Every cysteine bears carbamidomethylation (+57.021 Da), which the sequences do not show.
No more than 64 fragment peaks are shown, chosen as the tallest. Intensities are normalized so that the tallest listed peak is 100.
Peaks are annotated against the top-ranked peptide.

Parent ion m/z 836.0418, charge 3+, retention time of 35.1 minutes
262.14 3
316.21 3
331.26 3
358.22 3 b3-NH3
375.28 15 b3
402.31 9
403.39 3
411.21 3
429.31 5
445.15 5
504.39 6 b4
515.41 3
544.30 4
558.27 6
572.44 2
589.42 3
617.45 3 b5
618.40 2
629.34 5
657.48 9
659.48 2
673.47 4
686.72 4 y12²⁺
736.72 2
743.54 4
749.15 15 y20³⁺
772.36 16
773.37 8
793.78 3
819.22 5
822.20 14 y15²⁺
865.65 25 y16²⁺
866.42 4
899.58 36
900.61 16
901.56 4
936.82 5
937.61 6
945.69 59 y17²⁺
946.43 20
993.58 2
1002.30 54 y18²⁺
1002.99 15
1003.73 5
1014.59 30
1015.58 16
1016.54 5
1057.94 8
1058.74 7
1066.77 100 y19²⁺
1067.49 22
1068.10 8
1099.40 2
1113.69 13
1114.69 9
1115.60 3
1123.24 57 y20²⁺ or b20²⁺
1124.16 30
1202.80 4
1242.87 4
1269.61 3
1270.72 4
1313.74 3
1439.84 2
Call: NFIELCSGNVSTDTYESGNRDK - very strong
PTMs: only the fixed ones
Molecular formula: C103H160N30O41S
Calculated mass: 2505.1078 Da
Error: -1.7 ppm
Bonds covered: 7 of 21
Measured neutral mass: 2505.104 Da
Residues whose order the peaks leave open: N1-F2, G8-V10, S11-K22

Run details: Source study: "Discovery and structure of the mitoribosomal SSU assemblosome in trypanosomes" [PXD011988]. Sample species: Trypanosoma brucei brucei TREU927. Conditions of this sample: strain: TREU927; material: affinity-purified mitoribosomal small subunit assembly intermediate. Peptides were produced with trypsin as the protease. The instrument in this experiment was LTQ Orbitrap Elite. Expect fragment mass errors of up to 0.5 m/z.